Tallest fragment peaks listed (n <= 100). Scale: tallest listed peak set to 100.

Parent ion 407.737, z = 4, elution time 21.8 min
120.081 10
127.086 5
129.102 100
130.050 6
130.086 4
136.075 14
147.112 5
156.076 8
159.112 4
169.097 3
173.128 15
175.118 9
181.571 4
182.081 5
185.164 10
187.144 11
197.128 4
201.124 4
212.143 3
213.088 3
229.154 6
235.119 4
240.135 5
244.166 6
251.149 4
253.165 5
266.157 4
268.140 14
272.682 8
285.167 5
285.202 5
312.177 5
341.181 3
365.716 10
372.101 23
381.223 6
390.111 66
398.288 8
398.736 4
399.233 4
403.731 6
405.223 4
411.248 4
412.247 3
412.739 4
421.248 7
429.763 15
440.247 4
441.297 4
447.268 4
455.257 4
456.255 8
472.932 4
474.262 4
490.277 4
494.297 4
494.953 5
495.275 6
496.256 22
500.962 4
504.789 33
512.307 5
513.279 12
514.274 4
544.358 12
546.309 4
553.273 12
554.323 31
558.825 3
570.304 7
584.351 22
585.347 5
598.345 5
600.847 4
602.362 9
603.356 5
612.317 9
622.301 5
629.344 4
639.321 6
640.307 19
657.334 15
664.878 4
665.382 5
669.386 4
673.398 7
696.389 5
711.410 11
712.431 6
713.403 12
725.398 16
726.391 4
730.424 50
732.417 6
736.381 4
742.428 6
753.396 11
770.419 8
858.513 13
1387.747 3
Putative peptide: QRLDGSIKGELRKQ
Estimated probability: 0.50
Lower-ranked matches: QRLDGSIKGEIRKQ 0.50
The I/L forms fit the peaks equally well.
Neutral mass: 1626.919 Da
Labelled peaks (top candidate):
y_4	544.358
y_4 2+	272.682
y_5	673.398
y_6	730.424
y_6 2+	365.716
y_7	858.513
y_7 2+	429.763
b_2	285.167
b_4	513.279
b_5	570.304
b_6	657.334
b_7	770.419
y_1-NH3	130.050
y_6-NH3	713.403
y_7-NH3 2+	421.248
b_2-NH3	268.140
b_3-NH3	381.223
b_4-H2O	495.275
b_4-NH3	496.256
b_5-NH3	553.273
b_6-H2O	639.321
b_6-NH3	640.307
b_7-NH3	753.396
a_7	742.428
internal-LRK	398.288
internal-GELR	456.255

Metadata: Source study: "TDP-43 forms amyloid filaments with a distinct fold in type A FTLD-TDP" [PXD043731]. Species: Homo sapiens. Proteolytic enzyme: chymotrypsin. Instrument: Orbitrap Eclipse; fragmentation: HCD.